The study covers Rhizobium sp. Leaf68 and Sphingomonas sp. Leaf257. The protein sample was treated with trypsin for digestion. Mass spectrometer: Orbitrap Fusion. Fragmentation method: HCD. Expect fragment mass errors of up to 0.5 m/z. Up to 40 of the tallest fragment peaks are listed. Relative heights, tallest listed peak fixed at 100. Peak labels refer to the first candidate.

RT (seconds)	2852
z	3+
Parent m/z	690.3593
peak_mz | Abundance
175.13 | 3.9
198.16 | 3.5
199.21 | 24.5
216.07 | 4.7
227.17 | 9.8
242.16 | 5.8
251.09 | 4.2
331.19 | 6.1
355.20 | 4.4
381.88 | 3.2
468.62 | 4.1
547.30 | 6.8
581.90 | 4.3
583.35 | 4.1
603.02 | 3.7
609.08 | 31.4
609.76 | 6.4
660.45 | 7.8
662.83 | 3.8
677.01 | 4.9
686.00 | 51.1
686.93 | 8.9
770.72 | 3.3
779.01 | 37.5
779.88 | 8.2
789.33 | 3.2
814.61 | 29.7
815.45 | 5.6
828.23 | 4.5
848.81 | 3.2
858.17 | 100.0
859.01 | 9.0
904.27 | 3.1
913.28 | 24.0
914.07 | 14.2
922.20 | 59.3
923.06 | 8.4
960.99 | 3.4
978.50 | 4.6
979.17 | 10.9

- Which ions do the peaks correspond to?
  175.13 -> y1 +R, 331.19 -> y3 +VG, 547.30 -> y5 +SE, 660.45 -> y6 +L, 789.33 -> y7 +E, 686.00 -> y13(2+), 779.01 -> y15(2+) +GE, 814.61 -> y16(2+) +A, 858.17 -> y17(2+) +S, 922.20 -> y18(2+) +Q, 978.50 -> y19(2+) +L, 227.17 -> b2 +IL, 355.20 -> b3 +Q, 609.08 -> y18-H2O(3+), 199.21 -> a2

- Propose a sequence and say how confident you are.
    ILQSAGEPRGEAAELSEVGR [near certain, 99%]